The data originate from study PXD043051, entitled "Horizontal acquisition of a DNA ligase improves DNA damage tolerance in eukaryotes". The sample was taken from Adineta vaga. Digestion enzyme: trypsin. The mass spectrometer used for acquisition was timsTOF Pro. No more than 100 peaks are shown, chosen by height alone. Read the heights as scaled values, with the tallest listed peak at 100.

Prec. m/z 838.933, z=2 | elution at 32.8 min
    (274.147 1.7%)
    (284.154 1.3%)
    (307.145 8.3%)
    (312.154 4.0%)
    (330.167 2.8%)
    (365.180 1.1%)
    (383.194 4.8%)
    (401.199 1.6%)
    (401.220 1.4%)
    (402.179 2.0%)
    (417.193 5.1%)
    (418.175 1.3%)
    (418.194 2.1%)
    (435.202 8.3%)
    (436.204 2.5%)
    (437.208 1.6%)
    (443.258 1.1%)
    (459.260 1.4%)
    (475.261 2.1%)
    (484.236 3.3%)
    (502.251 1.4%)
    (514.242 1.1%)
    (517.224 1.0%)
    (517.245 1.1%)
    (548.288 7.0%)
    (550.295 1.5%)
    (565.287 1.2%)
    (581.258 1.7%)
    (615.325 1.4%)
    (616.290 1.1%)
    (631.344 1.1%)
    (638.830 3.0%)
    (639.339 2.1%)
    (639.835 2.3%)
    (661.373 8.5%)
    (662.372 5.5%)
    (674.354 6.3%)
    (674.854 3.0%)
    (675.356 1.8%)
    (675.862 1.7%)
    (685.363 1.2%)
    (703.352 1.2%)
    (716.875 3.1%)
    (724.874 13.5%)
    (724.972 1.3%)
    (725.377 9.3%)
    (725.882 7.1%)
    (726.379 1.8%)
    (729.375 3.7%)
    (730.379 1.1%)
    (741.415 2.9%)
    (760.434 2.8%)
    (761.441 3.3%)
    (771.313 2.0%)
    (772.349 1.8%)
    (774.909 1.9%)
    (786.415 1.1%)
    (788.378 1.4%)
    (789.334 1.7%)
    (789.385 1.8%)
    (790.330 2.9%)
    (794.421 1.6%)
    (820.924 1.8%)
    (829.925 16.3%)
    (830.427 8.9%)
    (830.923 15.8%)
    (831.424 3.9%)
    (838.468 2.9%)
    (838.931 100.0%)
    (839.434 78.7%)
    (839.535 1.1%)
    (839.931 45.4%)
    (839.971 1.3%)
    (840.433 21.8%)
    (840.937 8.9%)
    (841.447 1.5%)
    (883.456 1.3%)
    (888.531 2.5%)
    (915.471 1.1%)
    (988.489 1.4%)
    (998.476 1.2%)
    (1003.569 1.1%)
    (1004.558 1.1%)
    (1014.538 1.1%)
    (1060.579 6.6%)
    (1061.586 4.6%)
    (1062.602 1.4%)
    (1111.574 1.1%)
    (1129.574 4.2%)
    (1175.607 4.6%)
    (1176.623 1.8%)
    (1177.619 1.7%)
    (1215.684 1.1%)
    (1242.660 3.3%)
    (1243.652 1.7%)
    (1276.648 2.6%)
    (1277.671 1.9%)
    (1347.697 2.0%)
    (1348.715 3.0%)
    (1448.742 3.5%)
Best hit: unassigned